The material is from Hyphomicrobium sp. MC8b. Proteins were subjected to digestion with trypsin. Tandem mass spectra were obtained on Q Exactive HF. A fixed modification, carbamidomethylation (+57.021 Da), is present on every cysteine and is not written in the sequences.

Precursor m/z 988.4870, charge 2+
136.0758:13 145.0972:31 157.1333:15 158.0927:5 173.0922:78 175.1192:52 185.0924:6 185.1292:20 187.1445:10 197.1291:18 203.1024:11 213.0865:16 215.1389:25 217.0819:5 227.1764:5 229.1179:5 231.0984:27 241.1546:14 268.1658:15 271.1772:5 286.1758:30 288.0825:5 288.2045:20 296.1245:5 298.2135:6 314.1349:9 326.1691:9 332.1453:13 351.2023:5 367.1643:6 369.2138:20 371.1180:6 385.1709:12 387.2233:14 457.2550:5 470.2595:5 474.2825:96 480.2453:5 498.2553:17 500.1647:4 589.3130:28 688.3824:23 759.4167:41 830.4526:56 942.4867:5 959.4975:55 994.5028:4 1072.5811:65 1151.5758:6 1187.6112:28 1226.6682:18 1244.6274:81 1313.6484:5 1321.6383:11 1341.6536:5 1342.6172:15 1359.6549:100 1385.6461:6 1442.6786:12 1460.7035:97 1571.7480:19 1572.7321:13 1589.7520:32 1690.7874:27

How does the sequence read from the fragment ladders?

With a charge of 2+, the precursor at m/z 988.4870 amounts to 1974.959 Da as a neutral molecule.

y ions: C-terminus first, starting mass water plus a proton (19.018):
y1 175.1192: +156.1014 = R
y2 288.2045: +113.0853 = L/I
y3 474.2825: +186.0780 = W
y4 589.3130: +115.0305 = D
y5 688.3824: +99.0694 = V
y6 759.4167: +71.0343 = A
y7 830.4526: +71.0359 = A
y8 959.4975: +129.0449 = E
y9 1072.5811: +113.0836 = L/I
y10 1187.6112: +115.0301 = D
y11 1244.6274: +57.0162 = G
y12 1359.6549: +115.0275 = a mass that would fit D
y13 1460.7035: +101.0486 = T
y14 1589.7520: +129.0485 = E
y15 1690.7874: +101.0354 = T
Last y ion to whole peptide (MH+): 285.18 = an unresolved gap

b series | from N-terminus | start H+ (1.007):
b2 173.0922: +172.0849 = perhaps A + T (order unknown)
b3 286.1758: +113.0836 = L/I
b4 387.2233: +101.0475 = T

The steps fix [gap 172.0849]LTET[gap 115.0275]GDLEAAVDWLR, where a mass stands for residues that they leave open. Read L as L or I.

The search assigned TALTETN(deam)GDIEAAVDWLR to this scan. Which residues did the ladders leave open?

TA accounts for the 172.0849 gap (calc. 172.085).
N(deam) accounts for the 115.0275 gap (calc. 115.027).
Total: 1974.953 Da calculated, 1974.959 Da from the precursor.

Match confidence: 0.99
Peaks accounted for: 175.1192 y1, 288.2045 y2, 474.2825 y3, 589.3130 y4, 688.3824 y5, 759.4167 y6, 830.4526 y7, 959.4975 y8, 1072.5811 y9, 1187.6112 y10, 1244.6274 y11, 1359.6549 y12, 1460.7035 y13, 1589.7520 y14, 1690.7874 y15, 173.0922 b2, 286.1758 b3, 387.2233 b4, 158.0927 y1-NH3, 271.1772 y2-NH3, 457.2550 y3-NH3, 1341.6536 y12-H2O, 1342.6172 y12-NH3, 1442.6786 y13-H2O, 1571.7480 y14-H2O, 1572.7321 y14-NH3, 268.1658 b3-H2O, 369.2138 b4-H2O, 498.2553 b5-H2O, 145.0972 a2, 157.1333 internal-AL-CO, 185.1292 internal-AL, 187.1445 internal-LT-CO, 197.1291 internal-LT-H2O, 203.1024 internal-TE-CO, 213.0865 internal-TE-H2O, 215.1389 internal-LT, 217.0819 internal-TN(deam), 229.1179 internal-DI, 231.0984 internal-TE, 288.0825 internal-N(deam)GD, 314.1349 internal-TET-H2O, 332.1453 internal-TET